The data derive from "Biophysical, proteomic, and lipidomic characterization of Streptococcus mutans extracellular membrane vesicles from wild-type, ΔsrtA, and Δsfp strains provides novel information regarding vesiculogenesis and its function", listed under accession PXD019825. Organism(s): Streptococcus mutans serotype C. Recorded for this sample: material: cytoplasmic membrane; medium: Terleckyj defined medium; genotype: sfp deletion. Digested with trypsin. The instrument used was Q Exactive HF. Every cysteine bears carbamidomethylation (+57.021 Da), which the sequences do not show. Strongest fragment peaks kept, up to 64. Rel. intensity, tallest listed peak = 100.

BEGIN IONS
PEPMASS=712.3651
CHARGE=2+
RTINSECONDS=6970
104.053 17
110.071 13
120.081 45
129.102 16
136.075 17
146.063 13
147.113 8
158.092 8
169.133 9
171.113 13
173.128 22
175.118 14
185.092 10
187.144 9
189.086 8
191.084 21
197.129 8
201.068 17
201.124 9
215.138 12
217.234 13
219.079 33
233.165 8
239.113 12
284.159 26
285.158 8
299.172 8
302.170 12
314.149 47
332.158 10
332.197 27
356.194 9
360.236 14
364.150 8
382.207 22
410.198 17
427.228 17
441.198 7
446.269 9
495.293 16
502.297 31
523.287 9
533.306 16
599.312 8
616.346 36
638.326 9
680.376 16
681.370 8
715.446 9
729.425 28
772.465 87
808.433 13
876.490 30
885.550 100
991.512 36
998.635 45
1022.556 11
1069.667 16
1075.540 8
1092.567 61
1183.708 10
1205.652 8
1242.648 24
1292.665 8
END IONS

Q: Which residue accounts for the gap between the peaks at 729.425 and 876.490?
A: The peaks are 147.065 apart, matching phenylalanine (F) with residue mass 147.068.

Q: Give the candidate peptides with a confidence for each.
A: MSITDFLNGLGQK 99%

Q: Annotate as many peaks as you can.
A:
y10	1092.57
b3-H2O	314.15
imm. F	120.08
y6	616.35
y9	991.51
b2	219.08
y5	502.30
y8	876.49
y7	729.43
y3	332.20
internal-SIT-H2O	284.16
a2	191.08
b2-H2O	201.07
imm. M	104.05
y1-H2O	129.10
internal-SIT	302.17
b3	332.16
y12-NH3++	638.33
internal-LGQ	299.17
y11	1205.65
y6-NH3	599.31
y10-NH3	1075.54
internal-TDF	364.15
y1	147.11
Apparently also in the isolation window: LGANAILGVSIAVAR, 2+, precursor 712.93. Ions: b2 171.11, y1 175.12, b4 356.19, b5 427.23, y7 715.45, y8 772.47, y9 885.55, y10 998.64, y11 1069.67, y12 1183.71